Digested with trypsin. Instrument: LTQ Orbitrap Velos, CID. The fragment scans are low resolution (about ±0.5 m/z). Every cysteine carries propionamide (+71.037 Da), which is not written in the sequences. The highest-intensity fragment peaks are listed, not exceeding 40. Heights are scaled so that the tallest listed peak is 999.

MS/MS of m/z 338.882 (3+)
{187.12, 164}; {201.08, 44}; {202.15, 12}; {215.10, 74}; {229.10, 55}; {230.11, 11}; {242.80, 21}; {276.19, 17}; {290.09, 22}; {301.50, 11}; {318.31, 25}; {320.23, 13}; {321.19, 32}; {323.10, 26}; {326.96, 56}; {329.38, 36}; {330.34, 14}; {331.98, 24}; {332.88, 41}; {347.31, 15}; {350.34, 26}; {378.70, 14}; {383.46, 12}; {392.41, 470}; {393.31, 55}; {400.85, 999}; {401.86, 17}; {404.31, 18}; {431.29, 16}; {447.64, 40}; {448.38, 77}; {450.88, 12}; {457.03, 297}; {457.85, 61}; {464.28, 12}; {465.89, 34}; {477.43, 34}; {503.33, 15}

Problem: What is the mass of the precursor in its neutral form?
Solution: The calculation (m/z − 1.00728) × 3 returns 1013.624 Da.

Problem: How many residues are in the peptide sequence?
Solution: 9 residues.

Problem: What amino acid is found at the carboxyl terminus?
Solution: Lysine, symbol K.

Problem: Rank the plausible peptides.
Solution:
1) TITPVVTRK | 0.98

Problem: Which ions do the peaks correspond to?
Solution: 187.12 a2 | 215.10 b2 | 350.34 y6 2+ | 400.85 y7 2+ | 457.03 y8 2+

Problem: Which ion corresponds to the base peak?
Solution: That's y7 2+ at m/z 400.85, in other words the last 7 residues (TPVVTRK), charge 2+.